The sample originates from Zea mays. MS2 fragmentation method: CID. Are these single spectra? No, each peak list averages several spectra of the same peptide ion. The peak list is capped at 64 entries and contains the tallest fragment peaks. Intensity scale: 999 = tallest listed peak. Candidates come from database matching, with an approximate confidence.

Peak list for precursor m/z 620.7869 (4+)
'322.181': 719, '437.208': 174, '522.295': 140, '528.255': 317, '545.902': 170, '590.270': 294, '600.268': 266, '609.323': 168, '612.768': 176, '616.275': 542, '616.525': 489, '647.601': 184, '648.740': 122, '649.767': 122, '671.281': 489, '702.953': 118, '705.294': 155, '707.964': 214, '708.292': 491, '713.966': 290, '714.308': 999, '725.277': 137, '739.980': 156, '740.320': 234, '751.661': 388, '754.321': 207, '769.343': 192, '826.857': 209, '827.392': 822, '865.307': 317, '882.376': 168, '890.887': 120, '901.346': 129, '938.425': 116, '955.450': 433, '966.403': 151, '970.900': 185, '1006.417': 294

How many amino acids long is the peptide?
Number of residues: 20.

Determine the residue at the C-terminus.
R (arginine).

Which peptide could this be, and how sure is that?
QVLQAC[Carbamidomethyl]QDKDDSHQLNYDFR
How sure: firm

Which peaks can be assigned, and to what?
322.181 = y2, 437.208 = y3, 522.295 = b5-H2O, 590.270 = y9^2, 600.268 = y4, 616.275 = parent-H2O^4, 616.525 = parent-NH3^4, 647.601 = y15^3, 671.281 = y16^3, 705.294 = y11^2, 713.966 = y17^3, 714.308 = y5, 751.661 = y18^3, 754.321 = b13-H2O^2, 769.343 = y12^2, 826.857 = y13^2, 827.392 = y6, 882.376 = y14-NH3^2, 890.887 = y14^2, 938.425 = y7-NH3, 955.450 = y7, 970.900 = y15^2, 1006.417 = y16^2

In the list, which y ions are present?
y2, y3, y4, y5, y6, y7, y9, y11, y12, y13, y14, y15, y16, y17 and y18.

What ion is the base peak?
Assignment for m/z 714.308: y5, i.e. the last 5 residues (NYDFR), charge 1+.

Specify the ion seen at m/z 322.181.
m/z 322.181 is assigned as y2, that is, the last 2 residues (FR), charge 1+.